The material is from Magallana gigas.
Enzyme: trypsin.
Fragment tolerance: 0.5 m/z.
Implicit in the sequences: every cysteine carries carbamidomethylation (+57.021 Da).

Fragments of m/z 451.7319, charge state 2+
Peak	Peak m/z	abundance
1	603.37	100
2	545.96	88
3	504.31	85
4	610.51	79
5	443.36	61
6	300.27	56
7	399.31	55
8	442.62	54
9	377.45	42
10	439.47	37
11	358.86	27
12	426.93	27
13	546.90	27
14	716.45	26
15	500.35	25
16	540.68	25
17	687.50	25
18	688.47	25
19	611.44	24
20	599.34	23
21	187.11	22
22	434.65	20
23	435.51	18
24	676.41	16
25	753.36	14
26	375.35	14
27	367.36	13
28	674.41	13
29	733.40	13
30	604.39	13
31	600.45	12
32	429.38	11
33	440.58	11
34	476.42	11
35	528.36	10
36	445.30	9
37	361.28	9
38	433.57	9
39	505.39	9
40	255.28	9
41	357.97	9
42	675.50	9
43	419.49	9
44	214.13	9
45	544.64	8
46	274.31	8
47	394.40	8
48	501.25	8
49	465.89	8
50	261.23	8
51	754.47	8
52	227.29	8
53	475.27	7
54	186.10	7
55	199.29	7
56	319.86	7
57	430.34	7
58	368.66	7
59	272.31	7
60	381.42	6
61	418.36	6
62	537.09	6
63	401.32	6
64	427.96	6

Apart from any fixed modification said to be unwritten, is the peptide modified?
Nope.

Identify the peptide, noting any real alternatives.
DALVEAER
Match confidence: almost certain

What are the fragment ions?
y5 (603.37), y4 (504.31), b3 (300.27), b4 (399.31), precursor-H2O²⁺ (442.62), y6²⁺ (358.86), y6 (716.45), b6 (599.34), b2 (187.11), y3 (375.35), y5 isotope (604.39), b6 isotope (600.45), b5 (528.36), y4 isotope (505.39), y7²⁺ (394.40), a3 (272.31)